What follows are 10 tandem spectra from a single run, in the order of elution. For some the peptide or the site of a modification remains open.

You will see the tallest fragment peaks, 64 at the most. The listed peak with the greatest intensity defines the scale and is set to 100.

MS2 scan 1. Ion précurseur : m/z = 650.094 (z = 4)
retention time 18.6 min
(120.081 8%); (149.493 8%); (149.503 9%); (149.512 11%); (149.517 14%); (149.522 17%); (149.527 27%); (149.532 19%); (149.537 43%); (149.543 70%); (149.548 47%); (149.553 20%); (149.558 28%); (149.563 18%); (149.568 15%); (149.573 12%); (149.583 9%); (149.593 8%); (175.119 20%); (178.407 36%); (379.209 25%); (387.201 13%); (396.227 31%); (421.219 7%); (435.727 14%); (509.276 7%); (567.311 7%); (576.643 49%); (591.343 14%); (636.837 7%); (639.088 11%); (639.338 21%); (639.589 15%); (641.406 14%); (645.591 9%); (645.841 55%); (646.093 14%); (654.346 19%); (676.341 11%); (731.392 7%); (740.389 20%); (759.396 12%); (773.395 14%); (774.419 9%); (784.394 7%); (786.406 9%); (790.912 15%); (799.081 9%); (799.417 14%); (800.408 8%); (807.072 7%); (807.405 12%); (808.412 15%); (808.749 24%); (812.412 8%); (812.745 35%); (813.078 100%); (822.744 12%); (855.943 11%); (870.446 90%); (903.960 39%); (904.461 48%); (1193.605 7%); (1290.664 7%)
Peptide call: (+304.21)-GWSRPETATPPSRPPPAEGFR (secure)
Chemical formula: C110[13C]7H178N32[15N]2O33
Calculated monoisotopic mass: 2596.3471 Da
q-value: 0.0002
Organism: Homo sapiens
Precursor neutral mass: 2596.347 Da
Stretches of unproven order: G1-R4, P5-E6, A8-T9, P10-S12, P16-E18
Explained peaks: 120.081: immonium F | 175.119: y1+ | 379.209: y3+ | 387.201: y7++ | 396.227: b4++ | 435.727: y8++ | 509.276: b6++ | 576.643: b13+++ | 636.837: b9-H2O++ | 645.591: p-H2O++++ | 645.841: b9++ | 654.346: y12++ | 676.341: y6+ | 740.389: y14++ | 759.396: b19+++ | 773.395: y7+ | 774.419: b4-NH3+ | 786.406: b12++ | 790.912: y15++ | 808.412: b20+++ | 808.749: b20+++ M+1 | 855.943: b13-NH3++ | 870.446: y8+ | 903.960: y17++ | 904.461: y17++ M+1 | 1193.605: y11-NH3+ | 1290.664: b9+

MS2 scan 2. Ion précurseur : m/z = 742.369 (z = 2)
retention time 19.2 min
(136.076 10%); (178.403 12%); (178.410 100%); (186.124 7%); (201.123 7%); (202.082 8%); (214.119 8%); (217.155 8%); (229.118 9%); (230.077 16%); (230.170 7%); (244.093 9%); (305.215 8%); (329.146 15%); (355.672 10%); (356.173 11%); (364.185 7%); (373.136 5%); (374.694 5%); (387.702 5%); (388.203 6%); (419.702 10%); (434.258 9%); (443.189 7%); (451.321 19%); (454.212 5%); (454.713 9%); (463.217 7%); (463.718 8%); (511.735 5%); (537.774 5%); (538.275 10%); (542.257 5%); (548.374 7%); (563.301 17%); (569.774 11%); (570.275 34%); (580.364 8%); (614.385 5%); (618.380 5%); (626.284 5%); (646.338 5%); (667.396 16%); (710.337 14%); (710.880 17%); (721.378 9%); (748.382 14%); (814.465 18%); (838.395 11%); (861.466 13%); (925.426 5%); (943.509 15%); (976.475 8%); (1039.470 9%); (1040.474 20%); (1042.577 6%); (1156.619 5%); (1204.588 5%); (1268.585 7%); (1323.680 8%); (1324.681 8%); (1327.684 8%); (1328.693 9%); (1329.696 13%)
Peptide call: (+304.21)-EEM(+15.99)QSNVEVV (probable)
Chemical formula: C55[13C]7H103N13[15N]2O24S
Calculated monoisotopic mass: 1482.7197 Da
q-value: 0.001
Organism: Homo sapiens
Precursor neutral mass: 1482.723 Da
Stretches of unproven order: V7-E8
Explained peaks: 217.155: y2+ | 305.215: intact tag | 434.258: b1+ | 563.301: b2+ | 646.338: y6+ | 710.337: b3+ | 838.395: b4+ | 925.426: b5+ | 1039.470: b6+

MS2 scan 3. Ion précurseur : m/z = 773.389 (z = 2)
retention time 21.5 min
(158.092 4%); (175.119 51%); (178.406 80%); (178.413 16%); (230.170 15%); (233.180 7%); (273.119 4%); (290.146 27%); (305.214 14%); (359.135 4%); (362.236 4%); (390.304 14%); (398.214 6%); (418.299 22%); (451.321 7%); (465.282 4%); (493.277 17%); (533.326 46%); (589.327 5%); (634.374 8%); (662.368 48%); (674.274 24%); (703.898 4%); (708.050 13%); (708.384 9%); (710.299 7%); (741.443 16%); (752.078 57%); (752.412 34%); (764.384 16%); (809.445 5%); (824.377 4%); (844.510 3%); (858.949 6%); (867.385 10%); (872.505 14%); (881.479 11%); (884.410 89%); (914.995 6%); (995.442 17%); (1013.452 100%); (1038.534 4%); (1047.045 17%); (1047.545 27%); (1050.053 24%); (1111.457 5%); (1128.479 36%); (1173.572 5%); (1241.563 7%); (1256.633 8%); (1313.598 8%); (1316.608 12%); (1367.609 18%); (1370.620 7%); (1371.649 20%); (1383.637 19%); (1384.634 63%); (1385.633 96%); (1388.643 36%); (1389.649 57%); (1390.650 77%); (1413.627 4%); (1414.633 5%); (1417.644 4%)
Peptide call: (+304.21)-IDEPLE(-18.01)GSEDR (favoured); else (+304.21)-IDEPLEGS(-18.01)EDR (outside chance); else (+304.21)-IDEPLEGSE(-18.01)DR (outside chance)
Positional isomers that this scan does not fully resolve.
Organism: Homo sapiens
Precursor neutral mass: 1544.763 Da
Explained peaks (first sequence): 158.092: y1-NH3+ | 175.119: y1+ | 273.119: y2-NH3+ | 290.146: y2+ | 305.214: intact tag | 390.304: a1+ | 418.299: b1+ | 533.326: b2+ | 634.374: a3+ | 662.368: b3+ | 674.274: y6+ | 764.384: p-H2O++ | 844.510: a5+ | 867.385: y8-NH3+ | 872.505: b5+ | 884.410: y8+ | 995.442: y9-H2O+ | 1013.452: y9+ | 1111.457: y10-NH3+ | 1128.479: y10+ | 1256.633: b9+ | 1371.649: b10+

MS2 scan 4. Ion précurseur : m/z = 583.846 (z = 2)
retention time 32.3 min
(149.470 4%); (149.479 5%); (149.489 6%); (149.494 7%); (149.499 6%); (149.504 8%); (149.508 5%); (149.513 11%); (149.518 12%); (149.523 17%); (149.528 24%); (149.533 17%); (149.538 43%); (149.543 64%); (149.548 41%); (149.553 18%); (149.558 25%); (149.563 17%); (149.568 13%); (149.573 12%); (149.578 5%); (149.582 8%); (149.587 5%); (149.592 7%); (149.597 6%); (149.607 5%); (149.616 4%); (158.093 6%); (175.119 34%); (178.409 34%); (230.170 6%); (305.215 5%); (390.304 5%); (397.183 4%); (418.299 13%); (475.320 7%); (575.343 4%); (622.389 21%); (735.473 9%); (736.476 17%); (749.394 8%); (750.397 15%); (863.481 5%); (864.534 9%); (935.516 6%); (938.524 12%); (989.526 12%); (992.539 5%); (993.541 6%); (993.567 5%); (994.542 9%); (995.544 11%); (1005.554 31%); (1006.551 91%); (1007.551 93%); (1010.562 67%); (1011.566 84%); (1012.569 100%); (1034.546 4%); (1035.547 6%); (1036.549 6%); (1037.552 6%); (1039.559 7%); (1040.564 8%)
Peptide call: (+304.21)-IGFIQER (uncertain)
Precursor neutral mass: 1165.677 Da
Explained peaks: 158.093: y1-NH3+ | 175.119: y1+ | 305.215: intact tag | 390.304: a1+ | 418.299: b1+ | 475.320: b2+ | 622.389: b3+ | 735.473: b4+ | 749.394: y6+

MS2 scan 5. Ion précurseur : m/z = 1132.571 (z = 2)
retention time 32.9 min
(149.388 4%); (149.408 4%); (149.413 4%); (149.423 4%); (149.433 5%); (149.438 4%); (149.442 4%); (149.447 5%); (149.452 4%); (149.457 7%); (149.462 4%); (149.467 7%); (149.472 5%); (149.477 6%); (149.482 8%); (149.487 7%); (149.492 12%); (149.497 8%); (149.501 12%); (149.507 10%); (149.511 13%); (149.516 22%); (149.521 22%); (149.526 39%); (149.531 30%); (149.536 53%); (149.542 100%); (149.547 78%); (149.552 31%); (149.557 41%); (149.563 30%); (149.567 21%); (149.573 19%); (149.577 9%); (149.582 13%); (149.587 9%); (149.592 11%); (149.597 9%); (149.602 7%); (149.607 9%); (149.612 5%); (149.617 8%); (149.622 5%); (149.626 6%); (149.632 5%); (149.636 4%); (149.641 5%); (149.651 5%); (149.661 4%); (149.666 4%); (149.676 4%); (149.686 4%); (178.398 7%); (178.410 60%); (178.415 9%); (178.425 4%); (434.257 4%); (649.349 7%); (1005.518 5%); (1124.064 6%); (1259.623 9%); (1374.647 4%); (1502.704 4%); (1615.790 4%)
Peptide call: (+304.21)-ESQLQDTQELLQEENR (uncertain)
Precursor neutral mass: 2263.127 Da
Explained peaks: 434.257: b1+ | 649.349: b3+ | 1005.518: b6+ | 1124.064: p-NH3++ | 1259.623: y10+ | 1374.647: y11+ | 1502.704: y12+ | 1615.790: y13+

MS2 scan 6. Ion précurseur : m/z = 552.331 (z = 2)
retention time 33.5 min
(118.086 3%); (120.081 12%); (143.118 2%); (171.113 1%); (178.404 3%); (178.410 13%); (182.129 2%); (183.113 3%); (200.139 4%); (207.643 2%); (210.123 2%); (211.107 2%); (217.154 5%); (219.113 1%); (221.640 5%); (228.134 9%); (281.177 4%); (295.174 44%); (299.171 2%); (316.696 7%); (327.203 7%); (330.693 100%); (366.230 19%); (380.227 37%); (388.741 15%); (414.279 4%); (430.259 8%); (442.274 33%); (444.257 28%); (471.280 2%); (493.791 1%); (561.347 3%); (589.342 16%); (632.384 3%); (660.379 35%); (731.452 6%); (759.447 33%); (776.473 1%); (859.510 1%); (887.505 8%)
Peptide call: (+304.21)-HFAVQVV (secure)
Chemical formula: C46[13C]7H83N11[15N]2O12
Calculated monoisotopic mass: 1102.6460 Da
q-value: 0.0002
Organism: Homo sapiens
Precursor neutral mass: 1102.647 Da
Stretches of unproven order: none
Explained peaks: 118.086: y1+ | 120.081: immonium F | 143.118: AV-CO internal | 171.113: AV internal | 200.139: VQ-CO internal | 217.154: y2+ | 219.113: FA internal | 228.134: VQ internal | 299.171: AVQ internal | 327.203: y3-H2O+ | 380.227: b4++ | 414.279: a1+ | 442.274: b1+ | 444.257: b5++ | 493.791: b6++ | 561.347: a2+ | 589.342: b2+ | 632.384: a3+ | 660.379: b3+ | 731.452: a4+ | 759.447: b4+ | 859.510: a5+ | 887.505: b5+

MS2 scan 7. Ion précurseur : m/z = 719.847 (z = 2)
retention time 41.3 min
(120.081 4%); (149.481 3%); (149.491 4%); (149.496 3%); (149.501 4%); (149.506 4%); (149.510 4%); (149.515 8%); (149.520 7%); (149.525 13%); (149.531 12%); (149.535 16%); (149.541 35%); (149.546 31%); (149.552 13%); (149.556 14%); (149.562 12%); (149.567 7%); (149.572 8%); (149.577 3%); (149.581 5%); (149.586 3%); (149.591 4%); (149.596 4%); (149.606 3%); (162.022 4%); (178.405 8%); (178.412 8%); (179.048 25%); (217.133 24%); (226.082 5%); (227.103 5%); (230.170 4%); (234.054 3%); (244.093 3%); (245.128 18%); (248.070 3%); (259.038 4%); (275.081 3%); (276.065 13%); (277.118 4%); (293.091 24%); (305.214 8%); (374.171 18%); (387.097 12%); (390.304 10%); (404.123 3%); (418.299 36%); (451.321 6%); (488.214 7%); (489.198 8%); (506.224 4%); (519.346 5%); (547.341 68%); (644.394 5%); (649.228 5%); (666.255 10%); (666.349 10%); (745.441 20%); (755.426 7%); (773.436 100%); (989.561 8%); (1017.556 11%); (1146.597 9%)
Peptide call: (+304.21)-IEPEPFENC(+57.02) (secure)
Chemical formula: C57[13C]7H96N12[15N]2O21S
Calculated monoisotopic mass: 1437.6771 Da
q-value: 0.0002
Organism: Homo sapiens
Precursor neutral mass: 1437.679 Da
Stretches of unproven order: P5-F6
Explained peaks: 120.081: immonium F | 179.048: y1+ | 217.133: PF-CO internal | 226.082: EN-H2O internal | 227.103: EP internal | 244.093: EN internal | 245.128: PF internal | 275.081: y2-H2O+ | 276.065: y2-NH3+ | 277.118: FE internal | 293.091: y2+ | 305.214: intact tag | 374.171: EPF internal | 390.304: a1+ | 404.123: y3-H2O+ | 418.299: b1+ | 488.214: PFEN internal | 519.346: a2+ | 547.341: b2+ | 644.394: b3+ | 649.228: y5-NH3+ | 666.255: y5+ | 745.441: a4+ | 755.426: b4-H2O+ | 773.436: b4+ | 989.561: a6+ | 1017.556: b6+ | 1146.597: b7+

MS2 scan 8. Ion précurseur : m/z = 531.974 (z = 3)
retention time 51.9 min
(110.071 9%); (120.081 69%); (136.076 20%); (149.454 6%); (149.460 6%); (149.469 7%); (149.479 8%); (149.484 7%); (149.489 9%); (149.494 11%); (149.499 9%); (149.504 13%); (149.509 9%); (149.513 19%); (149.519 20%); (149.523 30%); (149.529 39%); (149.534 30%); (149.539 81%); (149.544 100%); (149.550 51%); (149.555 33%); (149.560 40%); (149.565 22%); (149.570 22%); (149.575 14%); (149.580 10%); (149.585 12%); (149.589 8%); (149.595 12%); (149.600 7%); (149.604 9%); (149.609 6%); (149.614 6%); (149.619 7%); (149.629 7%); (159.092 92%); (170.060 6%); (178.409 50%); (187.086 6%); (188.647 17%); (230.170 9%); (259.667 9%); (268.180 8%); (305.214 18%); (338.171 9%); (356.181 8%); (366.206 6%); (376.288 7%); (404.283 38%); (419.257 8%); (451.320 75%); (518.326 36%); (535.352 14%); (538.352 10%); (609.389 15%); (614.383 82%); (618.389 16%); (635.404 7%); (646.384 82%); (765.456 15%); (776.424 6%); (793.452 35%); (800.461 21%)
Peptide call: (+304.21)-VNQFWYK(+304.21) isolated at M+1 (secure)
Chemical formula: C65[13C]14H115N13[15N]4O17
Calculated monoisotopic mass: 1591.9008 Da
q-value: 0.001
Organism: Homo sapiens
Precursor neutral mass: 1592.900 Da (M+1 peak)
Stretches of unproven order: none
Explained peaks: 120.081: immonium F | 136.076: immonium Y | 159.092: immonium W | 305.214: intact tag | 376.288: a1+ | 404.283: b1+ | 451.320: y1+ | 518.326: b2+ | 614.383: y2+ | 618.389: a3+ | 646.384: b3+ | 765.456: a4+ | 776.424: b4-NH3+ | 793.452: b4+ | 800.461: y3+

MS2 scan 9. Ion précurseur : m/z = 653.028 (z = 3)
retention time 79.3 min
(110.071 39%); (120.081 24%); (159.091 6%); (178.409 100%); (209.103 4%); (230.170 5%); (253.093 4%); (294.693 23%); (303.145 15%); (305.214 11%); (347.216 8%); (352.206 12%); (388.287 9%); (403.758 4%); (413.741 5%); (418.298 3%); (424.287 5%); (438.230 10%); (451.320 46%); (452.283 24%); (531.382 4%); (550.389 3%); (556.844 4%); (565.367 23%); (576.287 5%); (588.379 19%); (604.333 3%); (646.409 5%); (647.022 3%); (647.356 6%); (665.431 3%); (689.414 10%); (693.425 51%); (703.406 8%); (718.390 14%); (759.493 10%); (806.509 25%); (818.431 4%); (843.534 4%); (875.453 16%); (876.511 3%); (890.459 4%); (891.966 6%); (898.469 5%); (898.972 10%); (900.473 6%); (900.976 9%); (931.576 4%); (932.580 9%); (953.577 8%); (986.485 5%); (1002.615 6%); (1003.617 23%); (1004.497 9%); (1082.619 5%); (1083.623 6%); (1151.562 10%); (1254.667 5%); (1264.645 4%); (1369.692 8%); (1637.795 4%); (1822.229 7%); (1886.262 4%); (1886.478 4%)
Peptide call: (+304.21)-FLQLFEGDDHK(+304.21) (secure)
Chemical formula: C78[13C]14H139N17[15N]4O25
Calculated monoisotopic mass: 1956.0602 Da
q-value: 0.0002
Organism: Homo sapiens
Precursor neutral mass: 1956.062 Da
Stretches of unproven order: none
Explained peaks: 110.071: immonium H | 120.081: immonium F | 253.093: DH internal | 294.693: y2++ | 305.214: intact tag | 352.206: y3++ | 424.287: a1+ | 438.230: y5++ | 451.320: y1+ | 452.283: b1+ | 565.367: b2+ | 576.287: y7++ | 588.379: y2+ | 647.022: p-H2O+++ | 647.356: p-NH3+++ | 665.431: a3+ | 693.425: b3+ | 703.406: y3+ | 806.509: b4+ | 818.431: y4+ | 875.453: y5+ | 953.577: b5+ | 986.485: y6-H2O+ | 1004.497: y6+ | 1082.619: b6+ | 1083.623: b6+ M+1 | 1151.562: y7+ | 1254.667: b8+ | 1264.645: y8+ | 1369.692: b9+

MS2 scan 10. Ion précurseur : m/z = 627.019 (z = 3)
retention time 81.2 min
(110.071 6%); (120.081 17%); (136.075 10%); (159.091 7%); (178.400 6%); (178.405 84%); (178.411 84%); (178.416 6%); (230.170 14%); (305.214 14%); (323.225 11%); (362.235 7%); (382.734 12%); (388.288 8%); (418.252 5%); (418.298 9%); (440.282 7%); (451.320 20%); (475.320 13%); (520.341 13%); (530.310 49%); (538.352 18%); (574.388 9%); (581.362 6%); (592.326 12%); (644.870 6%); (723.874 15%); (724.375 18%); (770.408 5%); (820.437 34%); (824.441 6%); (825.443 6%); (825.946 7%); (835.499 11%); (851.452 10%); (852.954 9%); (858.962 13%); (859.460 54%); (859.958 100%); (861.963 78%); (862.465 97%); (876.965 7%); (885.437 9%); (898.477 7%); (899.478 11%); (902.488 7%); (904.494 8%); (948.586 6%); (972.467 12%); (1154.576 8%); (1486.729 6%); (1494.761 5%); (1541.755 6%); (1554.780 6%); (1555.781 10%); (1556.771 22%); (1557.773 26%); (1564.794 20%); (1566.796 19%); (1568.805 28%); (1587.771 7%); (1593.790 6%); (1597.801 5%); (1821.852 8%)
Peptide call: none found
Precursor neutral mass: 1878.035 Da

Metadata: Origin (species): Homo sapiens. Sample conditions: strain: HCT116; material: cell lysate; extract: soluble fraction after 48-58 °C heat gradient; multiplexed treatments: water control, O-acetyl-ADP-ribose, ADP-ribose, nicotinamide, NAD, AMP (1 mM each). Proteins were cut into peptides with trypsin. The fragmentation method was HCD, and the measurements were made on Orbitrap Fusion Lumos.